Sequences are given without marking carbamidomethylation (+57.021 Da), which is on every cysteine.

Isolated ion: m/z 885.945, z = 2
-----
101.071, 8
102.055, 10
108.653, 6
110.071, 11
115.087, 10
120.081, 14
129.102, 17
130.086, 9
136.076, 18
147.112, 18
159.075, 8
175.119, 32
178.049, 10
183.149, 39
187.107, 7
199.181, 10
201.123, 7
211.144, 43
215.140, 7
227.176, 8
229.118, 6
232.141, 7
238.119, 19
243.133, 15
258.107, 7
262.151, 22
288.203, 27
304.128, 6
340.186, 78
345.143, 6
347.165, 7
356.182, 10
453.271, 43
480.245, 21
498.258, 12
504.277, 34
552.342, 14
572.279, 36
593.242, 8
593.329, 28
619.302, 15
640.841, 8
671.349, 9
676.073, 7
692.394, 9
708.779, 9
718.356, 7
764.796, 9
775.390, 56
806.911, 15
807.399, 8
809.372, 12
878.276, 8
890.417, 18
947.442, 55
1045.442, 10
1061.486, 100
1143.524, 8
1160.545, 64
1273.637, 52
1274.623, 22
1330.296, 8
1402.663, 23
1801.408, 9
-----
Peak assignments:
175.119 y1 +R
288.203 y2 +I
504.277 y4 +SE
619.302 y5 +D
775.390 y7 +GV
890.417 y8 +D
947.442 y9 +G
1061.486 y10 +N
1160.545 y11 +V
1273.637 y12 +L
1402.663 y13 +E
806.911 y15(2+) +PL
159.075 b2 +GT
498.258 b5 +PLE
1143.524 y11-17
238.119 b3-18
480.245 b5-18
593.329 b6-18
692.394 b7-18
183.149 int PL-28
211.144 int PL
215.140 int LE-28
243.133 int LE
340.186 int PLE
453.271 int PLEL
102.055 immonium E
What it could be:
1) GTPLELVNGDGVDSEIR, probability 99%
Modifications: none
Monoisotopic mass: 1769.8796 Da
Intensity explained: 67%
Backbone bonds with an ion: 12 of 16
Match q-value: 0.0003
Source protein: Phosphatidylinositol 4-kinase beta (PI4KB, Q9UBF8)
Position in protein: 72-88
Order not shown by the fragments: G1-T2, P3-L4, G11-V12, S14-E15

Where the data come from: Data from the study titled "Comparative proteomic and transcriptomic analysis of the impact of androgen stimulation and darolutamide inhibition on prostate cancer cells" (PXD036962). The sample was prepared from Homo sapiens. Recorded for this sample: strain: VCaP; material: prostate cancer cell line. Cleavage enzyme: trypsin. Acquisition: HCD on Q Exactive Plus.